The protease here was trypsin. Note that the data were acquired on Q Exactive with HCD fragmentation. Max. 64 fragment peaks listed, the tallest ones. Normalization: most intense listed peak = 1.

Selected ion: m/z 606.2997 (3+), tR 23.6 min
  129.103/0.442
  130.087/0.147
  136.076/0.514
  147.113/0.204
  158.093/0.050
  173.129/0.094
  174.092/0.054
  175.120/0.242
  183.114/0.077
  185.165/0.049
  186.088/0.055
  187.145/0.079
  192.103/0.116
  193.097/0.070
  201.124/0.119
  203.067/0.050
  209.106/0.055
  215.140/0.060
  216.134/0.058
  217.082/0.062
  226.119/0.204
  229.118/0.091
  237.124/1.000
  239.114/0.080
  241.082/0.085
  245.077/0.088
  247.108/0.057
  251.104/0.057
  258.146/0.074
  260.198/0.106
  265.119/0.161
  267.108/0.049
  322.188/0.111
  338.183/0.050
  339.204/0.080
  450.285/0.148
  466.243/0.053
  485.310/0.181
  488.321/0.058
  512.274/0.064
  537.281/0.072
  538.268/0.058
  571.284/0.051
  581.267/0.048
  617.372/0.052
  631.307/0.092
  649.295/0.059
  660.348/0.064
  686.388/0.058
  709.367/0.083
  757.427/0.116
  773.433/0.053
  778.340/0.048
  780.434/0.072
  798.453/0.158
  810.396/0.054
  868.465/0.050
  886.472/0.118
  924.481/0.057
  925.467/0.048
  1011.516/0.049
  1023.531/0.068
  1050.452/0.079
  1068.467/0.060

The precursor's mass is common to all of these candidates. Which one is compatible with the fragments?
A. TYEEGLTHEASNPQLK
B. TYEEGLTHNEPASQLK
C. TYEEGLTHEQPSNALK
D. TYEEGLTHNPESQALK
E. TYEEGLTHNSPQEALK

A, that is, TYEEGLTHEASNPQLK. The number of matched b and y ions is 9 for A, 7 for B, 7 for C, 7 for D and 6 for E.

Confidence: secure
Annotated peaks: 237.124 = a2; 136.076 = immonium Y; 129.103 = y1-H2O; 226.119 = PQ internal; 147.113 = y1; 485.310 = y4; 265.119 = b2; 130.087 = y1-NH3; 886.472 = y8; 757.427 = y7; 260.198 = y2; 239.114 = TH internal; 339.204 = PQL internal; 187.145 = LT-CO internal; 1023.531 = y9; 512.274 = y9²⁺; 215.140 = LT internal; 686.388 = y6; 247.108 = b2-H2O; 868.465 = y8-H2O; 267.108 = HE internal